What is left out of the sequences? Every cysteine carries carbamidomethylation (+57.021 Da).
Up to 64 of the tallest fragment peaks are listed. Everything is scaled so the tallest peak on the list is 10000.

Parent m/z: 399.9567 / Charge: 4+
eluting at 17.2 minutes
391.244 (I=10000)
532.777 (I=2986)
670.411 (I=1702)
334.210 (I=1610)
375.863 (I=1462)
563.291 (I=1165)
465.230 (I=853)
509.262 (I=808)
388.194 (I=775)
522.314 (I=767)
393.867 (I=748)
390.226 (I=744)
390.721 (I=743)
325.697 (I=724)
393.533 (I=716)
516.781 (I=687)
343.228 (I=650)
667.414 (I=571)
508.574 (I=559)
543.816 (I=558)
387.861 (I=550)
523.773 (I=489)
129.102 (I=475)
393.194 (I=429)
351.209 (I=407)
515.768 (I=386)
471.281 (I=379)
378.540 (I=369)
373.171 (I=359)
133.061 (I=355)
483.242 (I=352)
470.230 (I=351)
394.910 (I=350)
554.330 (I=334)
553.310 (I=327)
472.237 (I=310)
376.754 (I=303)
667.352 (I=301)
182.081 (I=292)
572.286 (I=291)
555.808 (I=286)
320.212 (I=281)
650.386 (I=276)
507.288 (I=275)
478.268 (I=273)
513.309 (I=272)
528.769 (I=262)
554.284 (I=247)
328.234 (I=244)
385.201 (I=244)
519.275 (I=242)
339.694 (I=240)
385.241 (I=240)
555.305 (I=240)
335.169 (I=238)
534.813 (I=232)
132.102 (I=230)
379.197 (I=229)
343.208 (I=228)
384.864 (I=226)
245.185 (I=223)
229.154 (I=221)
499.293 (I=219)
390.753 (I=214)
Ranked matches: {"SGDIVPVTGESRRSH": "less likely"}
Neutral mass: 1595.798 Da
Identified fragments:
391.244 (I=10000) "unassigned"
532.777 (I=2986) "unassigned"
670.411 (I=1702) "unassigned"
334.210 (I=1610) "unassigned"
375.863 (I=1462) "y10+++"
563.291 (I=1165) "y10++"
465.230 (I=853) "y8++"
509.262 (I=808) "unassigned"
388.194 (I=775) "unassigned"
522.314 (I=767) "unassigned"
393.867 (I=748) "unassigned"
390.226 (I=744) "unassigned"
390.721 (I=743) "unassigned"
325.697 (I=724) "unassigned"
393.533 (I=716) "unassigned"
516.781 (I=687) "unassigned"
343.228 (I=650) "unassigned"
667.414 (I=571) "unassigned"
508.574 (I=559) "unassigned"
543.816 (I=558) "unassigned"
387.861 (I=550) "unassigned"
523.773 (I=489) "unassigned"
129.102 (I=475) "unassigned"
393.194 (I=429) "unassigned"
351.209 (I=407) "unassigned"
515.768 (I=386) "unassigned"
471.281 (I=379) "unassigned"
378.540 (I=369) "unassigned"
373.171 (I=359) "b4"
133.061 (I=355) "unassigned"
483.242 (I=352) "unassigned"
470.230 (I=351) "unassigned"
394.910 (I=350) "unassigned"
554.330 (I=334) "unassigned"
553.310 (I=327) "unassigned"
472.237 (I=310) "b5"
376.754 (I=303) "unassigned"
667.352 (I=301) "unassigned"
182.081 (I=292) "unassigned"
572.286 (I=291) "unassigned"
555.808 (I=286) "unassigned"
320.212 (I=281) "unassigned"
650.386 (I=276) "unassigned"
507.288 (I=275) "unassigned"
478.268 (I=273) "unassigned"
513.309 (I=272) "unassigned"
528.769 (I=262) "unassigned"
554.284 (I=247) "y10-H2O++"
328.234 (I=244) "unassigned"
385.201 (I=244) "unassigned"
519.275 (I=242) "unassigned"
339.694 (I=240) "unassigned"
385.241 (I=240) "unassigned"
555.305 (I=240) "y4"
335.169 (I=238) "unassigned"
534.813 (I=232) "unassigned"
132.102 (I=230) "unassigned"
379.197 (I=229) "unassigned"
343.208 (I=228) "unassigned"
384.864 (I=226) "unassigned"
245.185 (I=223) "unassigned"
229.154 (I=221) "unassigned"
499.293 (I=219) "unassigned"
390.753 (I=214) "unassigned"

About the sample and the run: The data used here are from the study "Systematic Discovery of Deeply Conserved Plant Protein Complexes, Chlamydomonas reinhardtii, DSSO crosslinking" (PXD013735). Material from Chlamydomonas reinhardtii was analysed. Native lysate fractionated on BioSep SEC-s-4000; fractions crosslinked with 0.5 mM DSSO for 1 h, ultrafiltered, reduced/alkylated, digested with trypsin or chymotrypsin, C18 desalted; Orbitrap Fusion Lumos, 135 min data-dependent MS2 (CID) and MS3 (HCD) crosslink method. The sample: run type: fraction series; strain: UTEX 90; material: whole-cell native extract; treatment: DSSO crosslinking (0.5 mM, 1 hour); extract: size exclusion chromatography fraction of native extract; fraction: SEC fraction 13. The proteins underwent chymotrypsin digestion. Tandem mass spectra were obtained on Orbitrap Fusion Lumos by means of CID fragmentation.